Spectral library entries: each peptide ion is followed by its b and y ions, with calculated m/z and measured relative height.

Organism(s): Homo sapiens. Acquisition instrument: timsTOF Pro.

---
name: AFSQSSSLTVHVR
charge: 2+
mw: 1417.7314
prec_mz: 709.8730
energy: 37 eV
x: [274.187, 411.246, 510.315, 611.362, 724.446, 811.478, 898.510, 985.543, 1113.601, 1200.633]
ab: [100, 75, 90, 73, 63, 80, 28, 82, 38, 97]
annotation: ["y2", "y3", "y4", "y5", "y6", "y7", "y8", "y9", "y10", "y11"]

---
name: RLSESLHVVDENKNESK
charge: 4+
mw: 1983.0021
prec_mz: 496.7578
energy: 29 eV
x: [234.145, 360.188, 363.187, 412.225, 461.759, 477.230, 482.223, 486.267, 511.293, 568.807, 573.299, 581.291, 605.325, 633.328, 649.820, 686.383, 690.349, 706.362, 754.397, 811.418, 823.442, 848.411, 922.510, 963.438, 1021.579, 1062.506, 1136.606, 1161.575]
ab: [32, 28, 15, 100, 75, 31, 33, 43, 19, 26, 37, 27, 26, 19, 34, 67, 9, 18, 26, 18, 24, 18, 11, 11, 10, 10, 11, 22]
annotation: ["y2", "y6++", "y3", "b7++", "b8++", "y4", "y8++", "b4", "b9++", "b10++", "b5", "y10++", "y5", "b11++", "y11++", "b6", "b12++", "y12++", "b13++", "b14++", "b7", "y7", "b8", "y8", "b9", "y9", "b10", "y10"]

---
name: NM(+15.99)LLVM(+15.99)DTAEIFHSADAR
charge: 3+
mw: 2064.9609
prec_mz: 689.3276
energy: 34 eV
x: [246.156, 262.086, 375.170, 432.220, 488.254, 519.252, 587.322, 609.299, 656.311, 666.813, 740.330, 789.865, 803.379, 846.406, 902.949, 916.464, 976.466, 1045.506, 1116.543]
ab: [55, 76, 59, 36, 40, 57, 54, 41, 62, 36, 100, 63, 44, 7, 36, 23, 32, 39, 8]
annotation: ["y2", "b2", "b3", "y4", "b4", "y5", "b5", "y11++", "y6", "y12++", "y13++", "y14++", "y7", "y15++", "y16++", "y8", "y17++", "y9", "y10"]

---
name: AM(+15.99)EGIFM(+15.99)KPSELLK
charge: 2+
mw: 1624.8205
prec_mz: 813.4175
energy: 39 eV
x: [260.197, 348.122, 373.281, 405.144, 502.324, 518.228, 589.356, 665.296, 686.408, 812.332, 814.503, 961.539, 1108.607, 1278.713, 1407.755]
ab: [47, 90, 45, 73, 25, 47, 27, 62, 100, 29, 23, 26, 57, 11, 23]
annotation: ["y2", "b3", "y3", "b4", "y4", "b5", "y5", "b6", "y6", "b7", "y7", "y8", "y9", "y11", "y12"]

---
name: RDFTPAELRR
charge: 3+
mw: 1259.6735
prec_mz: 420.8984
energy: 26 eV
x: [272.135, 371.222, 419.204, 421.746, 444.304, 495.280, 520.251, 552.793, 573.347, 644.384, 688.341, 741.437, 817.384]
ab: [64, 50, 67, 59, 36, 100, 18, 29, 26, 22, 46, 34, 69]
annotation: ["b2", "y6++", "b3", "y7++", "y3", "y8++", "b4", "y9++", "y4", "y5", "b6", "y6", "b7"]

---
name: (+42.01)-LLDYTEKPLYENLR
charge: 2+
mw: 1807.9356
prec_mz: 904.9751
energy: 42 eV
x: [288.203, 384.213, 402.246, 531.289, 547.276, 648.324, 694.352, 777.367, 807.436, 904.489, 905.461, 1002.514, 1032.584, 1161.626, 1262.674]
ab: [43, 31, 20, 23, 18, 18, 5, 5, 34, 100, 55, 25, 32, 12, 19]
annotation: ["y2", "b3", "y3", "y4", "b4", "b5", "y5", "b6", "y6", "y7", "b7", "b8", "y8", "y9", "y10"]

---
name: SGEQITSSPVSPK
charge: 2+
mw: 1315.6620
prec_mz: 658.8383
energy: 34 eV
x: [274.103, 331.198, 402.162, 515.246, 527.319, 614.351, 616.294, 701.383, 790.358, 802.430, 887.411, 915.515, 1043.573]
ab: [40, 36, 77, 58, 30, 77, 94, 97, 42, 73, 35, 100, 51]
annotation: ["b3", "y3", "b4", "b5", "y5", "y6", "b6", "y7", "b8", "y8", "b9", "y9", "y10"]

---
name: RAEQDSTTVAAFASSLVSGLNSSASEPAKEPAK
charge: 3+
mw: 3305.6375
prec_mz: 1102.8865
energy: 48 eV
x: [315.203, 444.245, 494.738, 530.257, 565.775, 572.340, 600.274, 639.310, 674.828, 714.870, 718.344, 740.430, 743.381, 761.860, 786.897, 788.353, 867.936, 911.453, 988.469, 1027.542, 1114.574, 1130.544, 1201.606, 1284.115, 1315.649, 1432.207, 1496.728]
ab: [56, 67, 53, 100, 62, 27, 62, 65, 37, 49, 43, 22, 41, 51, 21, 35, 26, 37, 22, 9, 50, 21, 10, 84, 9, 48, 43]
annotation: ["y3", "y4", "b9++", "b10++", "b11++", "y5", "b5", "b12++", "b13++", "y14++", "b14++", "y7", "y15++", "b15++", "y16++", "b7", "b17++", "b18++", "b9", "y10", "y11", "b11", "y12", "b26++", "y13", "b29++", "b30++"]

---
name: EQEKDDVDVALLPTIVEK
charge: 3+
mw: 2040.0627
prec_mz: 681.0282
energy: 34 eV
x: [276.155, 343.708, 375.224, 480.201, 488.308, 529.735, 565.254, 589.356, 686.408, 799.492, 844.368, 912.576, 959.395, 983.614, 1058.464, 1129.501]
ab: [26, 89, 31, 92, 54, 65, 57, 31, 100, 19, 8, 54, 32, 37, 30, 35]
annotation: ["y2", "y6++", "y3", "b8++", "y4", "b9++", "b10++", "y5", "y6", "y7", "b7", "y8", "b8", "y9", "b9", "b10"]

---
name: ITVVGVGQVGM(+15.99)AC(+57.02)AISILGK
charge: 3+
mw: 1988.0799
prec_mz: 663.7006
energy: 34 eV
x: [314.207, 317.218, 413.276, 430.302, 431.247, 517.334, 568.794, 569.366, 630.419, 701.456, 853.514, 861.486, 910.536, 932.523, 1079.559, 1136.580, 1235.649, 1420.729]
ab: [31, 77, 49, 22, 59, 100, 53, 22, 49, 41, 19, 55, 47, 35, 37, 22, 33, 24]
annotation: ["b3", "y3", "b4", "y4", "y8++", "y5", "y11++", "b6", "y6", "y7", "b9", "y8", "b10", "y9", "y10", "y11", "y12", "y14"]

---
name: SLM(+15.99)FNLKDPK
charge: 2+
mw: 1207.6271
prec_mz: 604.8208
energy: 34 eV
x: [201.123, 244.166, 348.159, 359.193, 487.287, 600.372, 609.270, 714.414, 861.483, 965.476, 1008.518]
ab: [59, 100, 13, 20, 10, 58, 33, 30, 12, 53, 26]
annotation: ["b2", "y2", "b3", "y3", "y4", "y5", "b5", "y6", "y7", "b8", "y8"]

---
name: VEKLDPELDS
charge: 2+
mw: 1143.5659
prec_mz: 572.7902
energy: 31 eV
x: [221.077, 357.213, 463.203, 470.297, 560.256, 585.324, 682.377, 811.420, 916.462, 1039.531, 1045.505]
ab: [54, 18, 33, 42, 56, 100, 20, 17, 25, 20, 37]
annotation: ["y2", "b3", "y4", "b4", "y5", "b5", "b6", "b7", "y8", "b9", "y9"]